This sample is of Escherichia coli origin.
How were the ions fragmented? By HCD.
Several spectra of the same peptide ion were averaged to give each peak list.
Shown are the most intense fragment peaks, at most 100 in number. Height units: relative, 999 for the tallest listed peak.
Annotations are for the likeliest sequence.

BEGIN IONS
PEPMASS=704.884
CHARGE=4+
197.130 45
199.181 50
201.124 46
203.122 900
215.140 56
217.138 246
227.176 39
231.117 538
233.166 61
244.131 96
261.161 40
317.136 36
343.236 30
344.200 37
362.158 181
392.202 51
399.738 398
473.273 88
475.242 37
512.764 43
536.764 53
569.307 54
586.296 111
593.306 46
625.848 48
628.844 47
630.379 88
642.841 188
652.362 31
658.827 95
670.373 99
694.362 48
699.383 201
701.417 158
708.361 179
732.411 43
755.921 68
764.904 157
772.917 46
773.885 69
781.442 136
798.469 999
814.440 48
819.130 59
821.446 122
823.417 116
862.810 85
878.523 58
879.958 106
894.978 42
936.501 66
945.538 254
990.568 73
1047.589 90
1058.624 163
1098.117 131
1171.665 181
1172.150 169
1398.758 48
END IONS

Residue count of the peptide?
It contains 24 residues.

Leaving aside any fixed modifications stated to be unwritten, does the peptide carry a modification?
The answer is no.

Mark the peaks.
343.236 y3+ | 630.379 y5+ | 701.417 y6+ | 798.469 y7+ | 399.738 y7++ | 945.538 y8+ | 473.273 y8++ | 1058.624 y9+ | 878.523 y15++ | 990.568 y17++ | 1047.589 y18++ | 1098.117 y19++ | 732.411 y19+++ | 781.442 y20+++ | 819.130 y21+++ | 862.810 y22+++ | 231.117 b2+ | 362.158 b3+ | 475.242 b4+ | 773.885 b13++ | 823.417 b14++ | 879.958 b15++ | 936.501 b16++ | 203.122 a2+ | 197.130 PV internal | 199.181 IL-CO internal | 215.140 TI internal | 227.176 IL internal | 233.166 LF-CO internal | 261.161 LF internal | 344.200 VML internal | 392.202 MLF internal | 652.362 PAMRPV internal

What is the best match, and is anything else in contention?
MVMLFTNSHTIRDVILFPAMRPVK
Assignment confidence: secure

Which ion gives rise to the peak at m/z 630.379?
The ion y5+ gives the peak at m/z 630.379; it corresponds to the last 5 residues (MRPVK), charge 1+.